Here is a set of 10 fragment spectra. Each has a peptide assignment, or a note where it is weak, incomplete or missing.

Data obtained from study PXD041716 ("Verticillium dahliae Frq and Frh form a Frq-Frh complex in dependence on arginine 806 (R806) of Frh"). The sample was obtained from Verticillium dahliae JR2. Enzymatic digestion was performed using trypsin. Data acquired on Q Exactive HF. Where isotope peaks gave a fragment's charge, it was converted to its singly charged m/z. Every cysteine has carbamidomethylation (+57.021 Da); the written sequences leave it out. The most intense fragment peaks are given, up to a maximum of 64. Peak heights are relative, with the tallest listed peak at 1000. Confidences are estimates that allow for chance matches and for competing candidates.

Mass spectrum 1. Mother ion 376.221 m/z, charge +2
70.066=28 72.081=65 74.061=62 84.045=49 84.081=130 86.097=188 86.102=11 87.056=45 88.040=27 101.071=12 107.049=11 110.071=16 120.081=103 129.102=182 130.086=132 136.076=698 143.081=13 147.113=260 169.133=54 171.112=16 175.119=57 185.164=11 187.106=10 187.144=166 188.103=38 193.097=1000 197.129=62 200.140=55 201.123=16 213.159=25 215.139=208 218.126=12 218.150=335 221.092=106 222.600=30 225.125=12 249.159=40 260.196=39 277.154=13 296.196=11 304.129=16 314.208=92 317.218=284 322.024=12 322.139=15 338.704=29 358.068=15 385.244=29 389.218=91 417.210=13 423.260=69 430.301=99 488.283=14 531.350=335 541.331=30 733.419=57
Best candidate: GYTIVAK, probability 0.98
Assignments: 147.113 y1+, 218.150 y2+, 317.218 y3+, 430.301 y4+, 531.350 y5+, 221.092 b2+, 322.139 b3+, 129.102 y1-H2O+, 130.086 y1-NH3+, 200.140 y2-H2O+, 201.123 y2-NH3+, 338.704 y6-H2O++, 304.129 b3-H2O+, 417.210 b4-H2O+, 193.097 a2+, 171.112 VA internal, 185.164 IV-CO internal, 187.144 TI-CO internal, 197.129 TI-H2O internal, 213.159 IV internal, 215.139 TI internal, 296.196 TIV-H2O internal, 314.208 TIV internal, 385.244 TIVA internal, 72.081 immonium V, 74.061 immonium T, 84.081 immonium K-NH3, 86.097 immonium L/I, 136.076 immonium Y

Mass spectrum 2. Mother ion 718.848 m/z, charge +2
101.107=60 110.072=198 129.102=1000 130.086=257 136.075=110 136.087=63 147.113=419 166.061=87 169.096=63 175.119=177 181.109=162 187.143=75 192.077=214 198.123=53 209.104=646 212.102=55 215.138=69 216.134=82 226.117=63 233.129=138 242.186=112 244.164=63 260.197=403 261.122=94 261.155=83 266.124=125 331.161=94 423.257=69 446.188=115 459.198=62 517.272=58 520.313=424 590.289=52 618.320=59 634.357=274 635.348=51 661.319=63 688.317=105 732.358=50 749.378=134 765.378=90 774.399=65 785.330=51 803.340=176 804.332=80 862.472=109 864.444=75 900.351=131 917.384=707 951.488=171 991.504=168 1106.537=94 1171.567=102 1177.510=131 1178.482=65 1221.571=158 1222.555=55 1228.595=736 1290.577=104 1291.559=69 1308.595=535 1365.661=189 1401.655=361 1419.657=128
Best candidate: KSDDELDNPYLK, probability 0.99
Assignments: 147.113 y1+, 260.197 y2+, 423.257 y3+, 520.313 y4+, 634.357 y5+, 749.378 y6+, 862.472 y7+, 991.504 y8+, 1106.537 y9+, 1221.571 y10+, 1308.595 y11+, 216.134 b2+, 331.161 b3+, 446.188 b4+, 688.317 b6+, 803.340 b7+, 917.384 b8+, 459.198 b8++, 1177.510 b10+, 1290.577 b11+, 129.102 y1-H2O+, 130.086 y1-NH3+, 242.186 y2-H2O+, 732.358 y6-NH3+, 1291.559 y11-NH3+, 198.123 b2-H2O+, 785.330 b7-H2O+, 900.351 b8-NH3+, 101.107 a1+, 212.102 NP internal, 233.129 PY-CO internal, 261.122 PY internal, 136.075 immonium Y

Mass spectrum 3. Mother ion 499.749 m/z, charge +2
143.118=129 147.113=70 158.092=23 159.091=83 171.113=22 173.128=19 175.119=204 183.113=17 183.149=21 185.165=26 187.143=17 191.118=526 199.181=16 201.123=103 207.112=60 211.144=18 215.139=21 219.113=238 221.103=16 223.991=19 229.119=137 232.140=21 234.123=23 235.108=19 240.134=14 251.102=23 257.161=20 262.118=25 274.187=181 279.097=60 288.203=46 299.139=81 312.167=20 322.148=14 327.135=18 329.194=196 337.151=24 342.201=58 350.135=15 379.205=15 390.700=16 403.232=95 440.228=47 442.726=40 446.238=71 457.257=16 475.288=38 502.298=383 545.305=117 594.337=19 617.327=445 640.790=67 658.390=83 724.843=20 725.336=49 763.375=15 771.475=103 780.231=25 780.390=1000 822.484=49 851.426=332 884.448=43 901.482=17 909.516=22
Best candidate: FAYDVEVR, probability 0.99
Assignments: 175.119 y1+, 274.187 y2+, 403.232 y3+, 502.298 y4+, 617.327 y5+, 780.390 y6+, 390.700 y6++, 851.426 y7+, 219.113 b2+, 158.092 y1-NH3+, 257.161 y2-NH3+, 191.118 a2+, 201.123 VE-CO internal, 207.112 AY-CO internal, 229.119 VE internal, 235.108 AY internal, 251.102 YD-CO internal, 279.097 YD internal, 350.135 AYD internal

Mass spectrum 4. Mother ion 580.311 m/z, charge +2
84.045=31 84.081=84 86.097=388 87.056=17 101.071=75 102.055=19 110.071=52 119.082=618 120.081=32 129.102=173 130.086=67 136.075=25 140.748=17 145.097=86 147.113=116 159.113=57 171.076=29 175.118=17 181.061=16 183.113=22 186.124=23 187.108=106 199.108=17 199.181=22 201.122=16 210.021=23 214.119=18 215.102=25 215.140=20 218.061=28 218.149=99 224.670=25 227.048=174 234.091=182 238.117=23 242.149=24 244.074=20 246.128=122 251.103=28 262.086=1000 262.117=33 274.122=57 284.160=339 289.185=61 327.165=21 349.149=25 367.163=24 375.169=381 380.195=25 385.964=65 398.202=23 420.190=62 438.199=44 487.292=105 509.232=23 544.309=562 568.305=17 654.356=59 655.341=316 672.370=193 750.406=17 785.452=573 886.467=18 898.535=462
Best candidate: TCILQGPTAAK, probability 0.99
Assignments: 147.113 y1+, 218.149 y2+, 289.185 y3+, 487.292 y5+, 544.309 y6+, 672.370 y7+, 785.452 y8+, 898.535 y9+, 262.086 b2+, 375.169 b3+, 129.102 y1-H2O+, 130.086 y1-NH3+, 201.122 y2-NH3+, 654.356 y7-H2O+, 655.341 y7-NH3+, 244.074 b2-H2O+, 234.091 a2+, 199.108 PT internal, 242.149 LQ internal, 246.128 CI-CO internal, 274.122 CI internal, 327.165 GPTA internal, 84.045 immonium Q-NH3, 84.081 immonium K-NH3, 86.097 immonium L/I, 101.071 immonium Q

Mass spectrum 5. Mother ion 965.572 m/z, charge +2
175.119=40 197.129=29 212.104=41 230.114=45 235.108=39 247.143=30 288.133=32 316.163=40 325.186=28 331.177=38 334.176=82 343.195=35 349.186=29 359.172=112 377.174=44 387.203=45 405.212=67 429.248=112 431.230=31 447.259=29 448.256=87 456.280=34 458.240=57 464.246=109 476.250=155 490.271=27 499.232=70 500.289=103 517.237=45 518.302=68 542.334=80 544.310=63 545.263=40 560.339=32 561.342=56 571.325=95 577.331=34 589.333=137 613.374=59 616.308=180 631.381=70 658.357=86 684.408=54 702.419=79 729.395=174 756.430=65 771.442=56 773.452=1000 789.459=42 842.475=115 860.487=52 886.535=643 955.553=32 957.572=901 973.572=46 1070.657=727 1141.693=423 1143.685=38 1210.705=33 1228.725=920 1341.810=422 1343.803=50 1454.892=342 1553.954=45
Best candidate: AASFVLLSALAIPVISTTR, probability 0.99
Assignments: 175.119 y1+, 464.246 y4+, 577.331 y5+, 773.452 y7+, 886.535 y8+, 957.572 y9+, 1070.657 y10+, 1141.693 y11+, 1228.725 y12+, 1341.810 y13+, 1454.892 y14+, 230.114 b3+, 476.250 b5+, 589.333 b6+, 702.419 b7+, 860.487 b9+, 973.572 b10+, 756.430 y7-NH3+, 1210.705 y12-H2O+, 212.104 b3-H2O+, 359.172 b4-H2O+, 458.240 b5-H2O+, 571.325 b6-H2O+, 684.408 b7-H2O+, 771.442 b8-H2O+, 842.475 b9-H2O+, 955.553 b10-H2O+, 448.256 a5+, 561.342 a6+, 197.129 PV internal, 235.108 SF internal, 247.143 FV internal, 316.163 SFV-H2O internal, 334.176 SFV internal, 343.195 SALA internal, 405.212 ASFV internal, 447.259 SFVL internal

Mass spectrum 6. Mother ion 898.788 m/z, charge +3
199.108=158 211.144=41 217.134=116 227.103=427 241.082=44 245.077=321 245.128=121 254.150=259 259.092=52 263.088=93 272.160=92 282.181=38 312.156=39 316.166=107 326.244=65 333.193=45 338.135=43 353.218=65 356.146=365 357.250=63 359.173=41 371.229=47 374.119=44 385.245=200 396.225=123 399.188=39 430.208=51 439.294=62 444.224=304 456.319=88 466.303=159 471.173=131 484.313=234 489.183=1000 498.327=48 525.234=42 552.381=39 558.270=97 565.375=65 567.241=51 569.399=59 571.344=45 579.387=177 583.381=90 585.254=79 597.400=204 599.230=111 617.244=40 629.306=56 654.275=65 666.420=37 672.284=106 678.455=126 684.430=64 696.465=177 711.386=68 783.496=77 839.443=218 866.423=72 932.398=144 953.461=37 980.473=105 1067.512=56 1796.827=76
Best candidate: GTLLVLVSPVDGSEPIANPFAQPEED, probability 0.90
Assignments: 263.088 y2+, 489.183 y4+, 617.244 y5+, 932.398 y8+, 272.160 b3+, 385.245 b4+, 484.313 b5+, 597.400 b6+, 696.465 b7+, 783.496 b8+, 245.077 y2-H2O+, 374.119 y3-H2O+, 471.173 y4-H2O+, 599.230 y5-H2O+, 254.150 b3-H2O+, 466.303 b5-H2O+, 579.387 b6-H2O+, 678.455 b7-H2O+, 357.250 a4+, 456.319 a5+, 569.399 a6+, 199.108 EP-CO internal, 211.144 PI internal, 217.134 PF-CO internal, 227.103 EP internal, 241.082 EE-H2O internal, 245.128 PF internal, 259.092 EE internal, 282.181 PIA internal, 312.156 PVD internal, 316.166 PFA internal, 326.244 LLV internal, 338.135 PEE-H2O internal, 356.146 PEE internal, 359.173 NPF internal, 396.225 PIAN internal, 399.188 SPVD internal, 430.208 ANPF internal, 444.224 PFAQ internal, 585.254 PVDGSE internal

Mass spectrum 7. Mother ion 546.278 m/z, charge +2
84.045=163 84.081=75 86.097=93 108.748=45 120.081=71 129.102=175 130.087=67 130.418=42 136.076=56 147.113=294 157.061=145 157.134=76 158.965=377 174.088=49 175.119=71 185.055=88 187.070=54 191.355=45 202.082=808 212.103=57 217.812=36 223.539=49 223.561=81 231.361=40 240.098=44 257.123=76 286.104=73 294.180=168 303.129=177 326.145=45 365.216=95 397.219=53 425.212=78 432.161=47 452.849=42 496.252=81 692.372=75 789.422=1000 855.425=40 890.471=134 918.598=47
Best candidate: SNTPNNVAFK, probability 0.99
Assignments: 147.113 y1+, 294.180 y2+, 365.216 y3+, 692.372 y6+, 789.422 y7+, 890.471 y8+, 202.082 b2+, 303.129 b3+, 129.102 y1-H2O+, 130.087 y1-NH3+, 185.055 b2-NH3+, 286.104 b3-NH3+, 174.088 a2+, 212.103 PN internal, 326.145 PNN internal, 425.212 PNNV internal, 496.252 PNNVA internal, 84.081 immonium K-NH3, 120.081 immonium F

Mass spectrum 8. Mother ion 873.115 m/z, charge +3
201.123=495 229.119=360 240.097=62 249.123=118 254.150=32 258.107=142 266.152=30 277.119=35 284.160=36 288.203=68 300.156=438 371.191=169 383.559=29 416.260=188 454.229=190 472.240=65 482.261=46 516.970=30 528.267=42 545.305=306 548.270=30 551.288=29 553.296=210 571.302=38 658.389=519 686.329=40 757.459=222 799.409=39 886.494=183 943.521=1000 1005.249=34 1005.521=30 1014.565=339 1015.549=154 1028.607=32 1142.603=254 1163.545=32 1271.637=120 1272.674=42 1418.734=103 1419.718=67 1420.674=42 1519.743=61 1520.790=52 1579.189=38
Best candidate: DLAATVDLEGLTFEQAGEVLEQLR, probability 0.99
Assignments: 288.203 y2+, 416.260 y3+, 545.305 y4+, 658.389 y5+, 757.459 y6+, 886.494 y7+, 943.521 y8+, 1014.565 y9+, 1142.603 y10+, 1271.637 y11+, 1418.734 y12+, 229.119 b2+, 300.156 b3+, 371.191 b4+, 472.240 b5+, 571.302 b6+, 686.329 b7+, 799.409 b8+, 454.229 b5-H2O+, 553.296 b6-H2O+, 201.123 a2+, 240.097 EQ-H2O internal, 249.123 TF internal, 258.107 EQ internal, 277.119 FE internal

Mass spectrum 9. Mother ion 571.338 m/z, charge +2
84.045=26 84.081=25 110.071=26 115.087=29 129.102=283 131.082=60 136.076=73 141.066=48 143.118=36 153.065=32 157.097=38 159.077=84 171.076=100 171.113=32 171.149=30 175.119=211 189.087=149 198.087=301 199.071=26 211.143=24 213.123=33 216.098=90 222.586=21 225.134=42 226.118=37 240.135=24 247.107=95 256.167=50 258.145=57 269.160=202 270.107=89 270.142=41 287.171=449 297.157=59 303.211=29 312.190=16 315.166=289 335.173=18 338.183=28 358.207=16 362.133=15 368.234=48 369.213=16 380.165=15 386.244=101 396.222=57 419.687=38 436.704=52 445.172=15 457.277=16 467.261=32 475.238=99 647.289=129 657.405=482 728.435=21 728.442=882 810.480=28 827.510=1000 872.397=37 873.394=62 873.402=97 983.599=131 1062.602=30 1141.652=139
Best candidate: GTGVVASPAVKR, probability 0.99
Assignments: 175.119 y1+, 303.211 y2+, 657.405 y6+, 728.442 y7+, 827.510 y8+, 983.599 y10+, 159.077 b2+, 216.098 b3+, 315.166 b4+, 810.480 y8-NH3+, 141.066 b2-H2O+, 198.087 b3-H2O+, 297.157 b4-H2O+, 396.222 b5-H2O+, 467.261 b6-H2O+, 131.082 a2+, 287.171 a4+, 129.102 GV-CO internal, 143.118 VA-CO internal, 157.097 GV internal, 171.113 VA internal, 240.135 TGV-H2O internal, 256.167 GVV internal, 258.145 TGV internal, 84.081 immonium K-NH3

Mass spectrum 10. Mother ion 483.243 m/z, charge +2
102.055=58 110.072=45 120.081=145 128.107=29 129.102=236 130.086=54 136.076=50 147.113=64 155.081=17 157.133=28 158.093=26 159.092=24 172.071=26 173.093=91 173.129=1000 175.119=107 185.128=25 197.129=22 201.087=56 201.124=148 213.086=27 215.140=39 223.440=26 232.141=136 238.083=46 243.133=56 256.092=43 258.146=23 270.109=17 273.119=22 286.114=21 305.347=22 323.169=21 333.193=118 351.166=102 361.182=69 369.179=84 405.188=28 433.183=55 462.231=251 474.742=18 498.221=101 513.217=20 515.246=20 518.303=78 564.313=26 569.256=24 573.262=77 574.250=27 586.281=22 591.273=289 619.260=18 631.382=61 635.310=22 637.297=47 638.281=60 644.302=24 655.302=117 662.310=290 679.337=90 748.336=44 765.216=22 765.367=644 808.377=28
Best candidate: SLGNNFWK, probability 0.80
Assignments: 147.113 y1+, 333.193 y2+, 765.367 y6+, 201.124 b2+, 258.146 b3+, 129.102 y1-H2O+, 130.086 y1-NH3+, 748.336 y6-NH3+, 173.129 a2+, 172.071 GN internal, 286.114 GNN internal, 433.183 GNNF internal, 120.081 immonium F, 159.092 immonium W